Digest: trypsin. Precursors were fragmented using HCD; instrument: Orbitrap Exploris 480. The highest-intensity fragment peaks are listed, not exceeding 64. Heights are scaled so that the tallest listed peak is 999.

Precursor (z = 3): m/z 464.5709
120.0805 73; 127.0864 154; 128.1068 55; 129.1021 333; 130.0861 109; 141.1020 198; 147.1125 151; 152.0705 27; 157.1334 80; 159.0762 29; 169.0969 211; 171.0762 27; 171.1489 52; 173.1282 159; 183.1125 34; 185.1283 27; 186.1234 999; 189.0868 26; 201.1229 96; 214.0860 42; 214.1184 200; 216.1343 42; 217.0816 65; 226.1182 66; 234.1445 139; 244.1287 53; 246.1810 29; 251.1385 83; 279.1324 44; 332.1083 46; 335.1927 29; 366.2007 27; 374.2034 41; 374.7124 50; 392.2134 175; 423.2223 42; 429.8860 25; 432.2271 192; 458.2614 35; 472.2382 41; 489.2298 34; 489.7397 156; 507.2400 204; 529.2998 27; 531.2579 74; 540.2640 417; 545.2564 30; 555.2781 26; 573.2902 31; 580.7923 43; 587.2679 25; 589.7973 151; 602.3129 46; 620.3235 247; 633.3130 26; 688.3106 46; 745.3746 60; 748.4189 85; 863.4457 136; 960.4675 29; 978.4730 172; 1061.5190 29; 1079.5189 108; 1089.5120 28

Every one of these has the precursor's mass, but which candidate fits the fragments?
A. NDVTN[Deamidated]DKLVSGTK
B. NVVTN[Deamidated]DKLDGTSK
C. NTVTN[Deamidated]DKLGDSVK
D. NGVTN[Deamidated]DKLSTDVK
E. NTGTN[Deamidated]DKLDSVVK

B, NVVTN[Deamidated]DKLDGTSK. Matches (b and y ions) = 2 for A, 16 for B, 2 for C, 2 for D and 3 for E.

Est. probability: 99%
Peak identities: a2 186.1234, y10(2+) 540.2640, y1-18 129.1021, y6 620.3235, y5 507.2400, b2 214.1184, y8(2+) 432.2271, y4 392.2134, y9 978.4730, internal VT-28 173.1282, y9(2+) 489.7397, y1 147.1125, y11(2+) 589.7973, y2 234.1445, y8 863.4457, y1-17 130.0861, y10 1079.5189, internal VT 201.1229, y7 748.4189, y10-18(2+) 531.2579, internal TN[Deamidated] 217.0816, internal DK 244.1287, y7(2+) 374.7124, internal TN[Deamidated]D 332.1083, y6-18 602.3129, y11-18(2+) 580.7923, y2-18 216.1343, y8-18(2+) 423.2223, y4-18 374.2034, internal N[Deamidated]DKL 472.2382, y5-18 489.2298, internal VT-18 183.1125, y9-18 960.4675, y10-18 1061.5190, internal GT 159.0762, y3 335.1927, internal TS-18 171.0762, y7-17(2+) 366.2007, internal TS 189.0868